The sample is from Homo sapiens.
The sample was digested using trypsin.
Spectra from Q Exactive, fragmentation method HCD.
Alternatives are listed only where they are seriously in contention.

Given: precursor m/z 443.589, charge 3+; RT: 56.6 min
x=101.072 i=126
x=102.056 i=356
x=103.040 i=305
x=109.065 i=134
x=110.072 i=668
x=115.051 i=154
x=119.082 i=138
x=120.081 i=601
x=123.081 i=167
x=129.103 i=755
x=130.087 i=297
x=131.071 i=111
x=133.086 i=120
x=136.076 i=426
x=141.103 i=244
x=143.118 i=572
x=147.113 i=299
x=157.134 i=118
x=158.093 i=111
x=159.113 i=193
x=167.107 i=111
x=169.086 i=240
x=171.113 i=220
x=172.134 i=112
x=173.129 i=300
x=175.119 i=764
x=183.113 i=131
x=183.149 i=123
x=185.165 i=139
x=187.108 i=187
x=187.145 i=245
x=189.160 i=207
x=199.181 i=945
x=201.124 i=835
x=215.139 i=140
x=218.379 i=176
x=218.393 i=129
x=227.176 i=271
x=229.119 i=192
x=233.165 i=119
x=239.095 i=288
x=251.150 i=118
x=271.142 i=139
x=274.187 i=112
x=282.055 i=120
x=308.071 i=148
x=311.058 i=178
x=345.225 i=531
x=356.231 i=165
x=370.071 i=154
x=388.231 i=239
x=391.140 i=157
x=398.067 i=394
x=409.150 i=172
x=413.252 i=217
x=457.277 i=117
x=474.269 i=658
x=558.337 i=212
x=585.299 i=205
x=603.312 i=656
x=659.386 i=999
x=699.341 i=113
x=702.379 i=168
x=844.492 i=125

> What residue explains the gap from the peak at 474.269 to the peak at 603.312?
A residue mass of 129.043, that of glutamate (E), matches the observed gap of 129.043.

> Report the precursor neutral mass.
The neutral mass is 1327.745 Da, from (m/z − 1.00728) × 3.

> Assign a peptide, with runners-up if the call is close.
GLK(gg)LTVEEAVR (almost certain)

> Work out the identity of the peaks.
102.06 is immonium E, 143.12 is a_2, 158.09 is y_1-17, 171.11 is b_2, 175.12 is y_1, 274.19 is y_2, 345.23 is y_3, 413.25 is b_3, 457.28 is internal K(gg)LT, 474.27 is y_4, 585.30 is y_5-18, 603.31 is y_5, 702.38 is y_6

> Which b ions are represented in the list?
b2 and b3.

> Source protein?
Plectin (PLEC, Q15149), residues 4119 to 4129.

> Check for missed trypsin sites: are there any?
It has none.